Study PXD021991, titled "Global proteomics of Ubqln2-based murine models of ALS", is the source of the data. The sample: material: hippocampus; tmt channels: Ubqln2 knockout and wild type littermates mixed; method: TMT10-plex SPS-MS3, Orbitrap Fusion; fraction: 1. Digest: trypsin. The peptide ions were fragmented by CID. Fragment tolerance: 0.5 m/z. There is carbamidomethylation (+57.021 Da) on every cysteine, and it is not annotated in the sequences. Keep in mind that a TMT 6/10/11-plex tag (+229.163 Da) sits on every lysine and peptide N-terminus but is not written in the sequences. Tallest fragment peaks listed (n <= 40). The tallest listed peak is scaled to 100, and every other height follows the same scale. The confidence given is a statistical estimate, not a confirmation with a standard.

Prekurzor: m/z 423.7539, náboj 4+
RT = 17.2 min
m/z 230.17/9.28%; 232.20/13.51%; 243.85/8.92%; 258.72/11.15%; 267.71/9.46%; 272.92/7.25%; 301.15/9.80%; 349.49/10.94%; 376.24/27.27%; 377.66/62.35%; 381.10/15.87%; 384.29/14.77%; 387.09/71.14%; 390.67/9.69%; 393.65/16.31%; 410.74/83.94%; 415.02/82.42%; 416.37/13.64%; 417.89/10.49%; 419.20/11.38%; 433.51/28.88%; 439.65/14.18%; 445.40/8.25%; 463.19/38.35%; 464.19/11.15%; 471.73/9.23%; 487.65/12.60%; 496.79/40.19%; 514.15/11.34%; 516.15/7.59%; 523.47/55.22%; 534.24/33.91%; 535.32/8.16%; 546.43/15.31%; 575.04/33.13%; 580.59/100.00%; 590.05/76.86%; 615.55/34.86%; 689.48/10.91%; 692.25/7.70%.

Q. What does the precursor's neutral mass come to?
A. First m/z − 1.00728, then × 4: 1690.986 Da.

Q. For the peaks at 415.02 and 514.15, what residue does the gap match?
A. Delta = 99.13; match: valine (V) (residue mass 99.07).

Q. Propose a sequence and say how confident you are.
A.
* NAVSVHHALASK (0.99)

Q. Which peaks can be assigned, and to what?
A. 376.24 [y1] | 463.19 [y2] | 232.20 [y2++] | 534.24 [y3] | 267.71 [y3++] | 496.79 [y7++] | 546.43 [y8++] | 590.05 [y9++] | 393.65 [y9+++] | 415.02 [b2] | 514.15 [b3] | 523.47 [b8++] | 615.55 [b10++] | 516.15 [y3-H2O] | 387.09 [a2 or b9+++] | 487.65 [b7++ or y7-H2O++] | 464.19 [y2 isotope] | 535.32 [y3 isotope]

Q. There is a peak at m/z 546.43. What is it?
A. What appears at m/z 546.43 is y8++, namely the last 8 residues (VHHALASK), charge 2+.

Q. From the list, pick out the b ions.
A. b2, b3, b8 and b10.

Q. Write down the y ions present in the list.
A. y1, y2, y3, y7, y8 and y9.